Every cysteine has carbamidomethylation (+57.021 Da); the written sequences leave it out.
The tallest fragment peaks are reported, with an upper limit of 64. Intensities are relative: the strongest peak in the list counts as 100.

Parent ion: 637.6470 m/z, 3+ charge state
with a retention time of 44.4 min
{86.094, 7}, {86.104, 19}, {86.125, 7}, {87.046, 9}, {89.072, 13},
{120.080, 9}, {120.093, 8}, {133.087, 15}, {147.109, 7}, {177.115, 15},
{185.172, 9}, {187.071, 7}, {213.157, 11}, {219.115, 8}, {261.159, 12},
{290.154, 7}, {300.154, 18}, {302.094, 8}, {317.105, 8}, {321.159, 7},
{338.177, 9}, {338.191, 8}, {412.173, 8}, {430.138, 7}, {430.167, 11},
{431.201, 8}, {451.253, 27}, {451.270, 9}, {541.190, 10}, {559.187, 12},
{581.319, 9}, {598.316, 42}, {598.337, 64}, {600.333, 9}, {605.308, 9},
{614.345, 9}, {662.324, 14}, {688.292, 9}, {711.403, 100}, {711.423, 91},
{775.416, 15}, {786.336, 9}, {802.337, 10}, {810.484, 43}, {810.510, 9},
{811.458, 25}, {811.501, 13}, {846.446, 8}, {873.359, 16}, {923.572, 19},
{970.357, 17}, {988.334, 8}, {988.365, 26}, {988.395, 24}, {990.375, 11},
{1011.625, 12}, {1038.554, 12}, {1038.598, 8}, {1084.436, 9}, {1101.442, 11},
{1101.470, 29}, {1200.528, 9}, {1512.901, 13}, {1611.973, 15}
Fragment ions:
y2: 338.177
y3: 451.270
y4: 598.337
y5: 711.423
y6: 810.484
y7: 923.572
y8: 1038.598
b4: 317.105
b8: 802.337
b9: 873.359
b10: 988.395
b11: 1101.470
b12: 1200.528
y2-NH3: 321.159
y4-NH3: 581.319
y15-NH3^2: 846.446
b10-H2O: 970.357
b11-NH3: 1084.436
int(GIE): 300.154
imm L/I: 86.094
imm F: 120.080
Best hit: DSGGIEQDADIVLFLYR [firm, 99%]
Modifications: none
Calculated monoisotopic mass: 1909.9422 Da
Precursor mass error: -12.0 ppm
Share of listed intensity explained: 41%
Cleavages seen: 9 of 16
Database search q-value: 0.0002
Source protein: Replicative DNA helicase DnaB (dnaB, O25916)
Location: 374-390
Precursor neutral mass: 1909.919 Da
Stretches of unproven order: D1-G4, I5-D8, Y16-R17

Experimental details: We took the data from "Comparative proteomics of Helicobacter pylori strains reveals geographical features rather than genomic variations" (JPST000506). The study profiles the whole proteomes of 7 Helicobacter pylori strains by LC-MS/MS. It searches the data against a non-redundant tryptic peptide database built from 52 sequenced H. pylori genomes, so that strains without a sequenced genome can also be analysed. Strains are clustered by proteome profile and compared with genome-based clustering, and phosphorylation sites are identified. Sample conditions: organism: Helicobacter pylori. Digestion enzyme: trypsin.